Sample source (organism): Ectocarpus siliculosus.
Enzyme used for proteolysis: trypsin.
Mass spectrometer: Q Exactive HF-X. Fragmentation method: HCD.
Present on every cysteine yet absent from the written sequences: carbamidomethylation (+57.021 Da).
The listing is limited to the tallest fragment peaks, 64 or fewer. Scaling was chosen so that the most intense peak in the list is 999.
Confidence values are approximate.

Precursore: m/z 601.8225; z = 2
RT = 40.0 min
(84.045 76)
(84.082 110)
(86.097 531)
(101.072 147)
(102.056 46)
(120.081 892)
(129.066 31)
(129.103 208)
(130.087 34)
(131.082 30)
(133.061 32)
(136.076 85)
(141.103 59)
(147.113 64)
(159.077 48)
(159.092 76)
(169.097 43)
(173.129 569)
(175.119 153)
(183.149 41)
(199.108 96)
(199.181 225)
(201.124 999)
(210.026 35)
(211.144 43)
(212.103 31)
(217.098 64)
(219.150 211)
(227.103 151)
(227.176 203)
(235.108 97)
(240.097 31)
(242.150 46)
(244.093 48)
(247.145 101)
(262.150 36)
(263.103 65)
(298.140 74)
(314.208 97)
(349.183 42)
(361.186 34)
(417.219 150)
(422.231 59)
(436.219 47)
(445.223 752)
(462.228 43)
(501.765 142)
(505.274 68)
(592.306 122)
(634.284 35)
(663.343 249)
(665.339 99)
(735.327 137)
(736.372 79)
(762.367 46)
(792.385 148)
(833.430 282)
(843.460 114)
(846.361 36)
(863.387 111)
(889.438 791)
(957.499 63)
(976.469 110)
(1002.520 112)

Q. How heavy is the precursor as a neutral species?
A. The neutral mass is 1201.630 Da, from (m/z − 1.00728) × 2.

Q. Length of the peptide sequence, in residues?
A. Peptide length = 12 residues.

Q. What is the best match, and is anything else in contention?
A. TVLPEASGVSSR
Conf.: high, 99%

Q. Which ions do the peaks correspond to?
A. E-H2O immonium at 84.045, L/I immonium at 86.097, E immonium at 102.056, int(AS-CO) at 131.082, int(AS) at 159.077, a(2)+ at 173.129, y(1)+ at 175.119, int(LP-CO) at 183.149, int(PE-CO) at 199.108, b(2)+ at 201.124, int(LP) at 211.144, int(PE) at 227.103, y(2)+ at 262.150, int(PEA) at 298.140, b(3)+ at 314.208, y(3)+ at 349.183, y(9)-H2O++ at 436.219, y(9)++ at 445.223, y(10)++ at 501.765, y(5)+ at 505.274, y(6)+ at 592.306, y(7)+ at 663.343, y(8)+ at 792.385, y(9)+ at 889.438, y(10)+ at 1002.520